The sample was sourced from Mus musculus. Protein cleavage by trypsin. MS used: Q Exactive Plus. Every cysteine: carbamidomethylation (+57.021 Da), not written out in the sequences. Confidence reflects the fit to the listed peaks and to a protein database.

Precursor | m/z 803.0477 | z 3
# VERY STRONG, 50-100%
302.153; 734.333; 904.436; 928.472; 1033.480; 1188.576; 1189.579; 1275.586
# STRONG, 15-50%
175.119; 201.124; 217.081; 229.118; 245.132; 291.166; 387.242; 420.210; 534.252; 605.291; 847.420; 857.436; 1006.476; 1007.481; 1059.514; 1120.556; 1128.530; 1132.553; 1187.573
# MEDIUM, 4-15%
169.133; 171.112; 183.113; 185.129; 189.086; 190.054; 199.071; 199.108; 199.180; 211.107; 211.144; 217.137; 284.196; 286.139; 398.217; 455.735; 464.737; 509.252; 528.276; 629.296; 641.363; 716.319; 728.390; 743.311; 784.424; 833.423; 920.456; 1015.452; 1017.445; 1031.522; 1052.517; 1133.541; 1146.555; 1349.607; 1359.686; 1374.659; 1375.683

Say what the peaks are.
291.166 y3 +GSK
420.210 y4 +E
534.252 y5 +N
605.291 y6 +A
734.333 y7 +E
847.420 y8 +L
904.436 y9 +G
1033.480 y10 +E
1132.553 y11 +V
528.276 b4
641.363 b5 +L
728.390 b6 +S
857.436 b7 +E
928.472 b8 +A
464.737 b8++
1059.514 b9 +M
1146.555 b10 +S
1275.586 b11 +E
1374.659 b12 +V
716.319 y7-H2O
455.735 b8-H2O++
1128.530 b10-H2O
629.296 b11-H2O++
1031.522 a9
171.112 int(GL)
183.113 int(LS-H2O)
189.086 int(SE-CO)
199.071 int(SE-H2O)
201.124 int(LS)
211.107 int(EV-H2O)
217.081 int(SE)
229.118 int(EV)
286.139 int(VEG)

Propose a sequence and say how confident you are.
LREELSEAMSEVEGLEANEGSK - high, 99%

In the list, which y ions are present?
y3, y4, y5, y6, y7, y8, y9, y10 and y11.

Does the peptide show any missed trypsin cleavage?
Missed cleavage count: 1; located after R2.